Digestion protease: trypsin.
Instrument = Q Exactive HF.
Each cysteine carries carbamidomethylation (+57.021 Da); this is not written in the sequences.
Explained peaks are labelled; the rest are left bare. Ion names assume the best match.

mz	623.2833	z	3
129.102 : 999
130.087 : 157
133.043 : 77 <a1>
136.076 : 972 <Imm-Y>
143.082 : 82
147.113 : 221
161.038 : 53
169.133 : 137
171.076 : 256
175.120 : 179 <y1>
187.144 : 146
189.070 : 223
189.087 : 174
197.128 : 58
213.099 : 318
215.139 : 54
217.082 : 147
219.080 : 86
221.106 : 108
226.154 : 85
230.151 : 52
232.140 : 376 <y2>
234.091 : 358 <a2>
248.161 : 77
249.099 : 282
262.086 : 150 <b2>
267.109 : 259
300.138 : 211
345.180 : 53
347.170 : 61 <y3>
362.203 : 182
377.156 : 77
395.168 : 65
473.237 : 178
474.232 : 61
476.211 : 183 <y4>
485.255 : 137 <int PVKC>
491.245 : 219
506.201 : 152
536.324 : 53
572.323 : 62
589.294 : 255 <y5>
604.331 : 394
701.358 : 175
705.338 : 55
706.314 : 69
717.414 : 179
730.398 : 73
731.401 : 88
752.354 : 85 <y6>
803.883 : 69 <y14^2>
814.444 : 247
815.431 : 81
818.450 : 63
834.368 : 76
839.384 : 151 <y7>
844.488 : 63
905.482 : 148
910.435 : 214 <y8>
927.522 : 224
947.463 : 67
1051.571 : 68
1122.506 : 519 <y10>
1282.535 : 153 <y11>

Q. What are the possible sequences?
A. CTPVKCPDASYIEN[Deamidated]GR, confident, 99%

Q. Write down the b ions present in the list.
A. b2.

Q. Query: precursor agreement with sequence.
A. That is an error of +2.2 ppm, since the calculated m/z is 623.2820.

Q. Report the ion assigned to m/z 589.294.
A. The annotation at m/z 589.294 is y5, which stands for the last 5 residues (IENGR), charge 1+.

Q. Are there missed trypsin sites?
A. 1, on the C-terminal side of K5.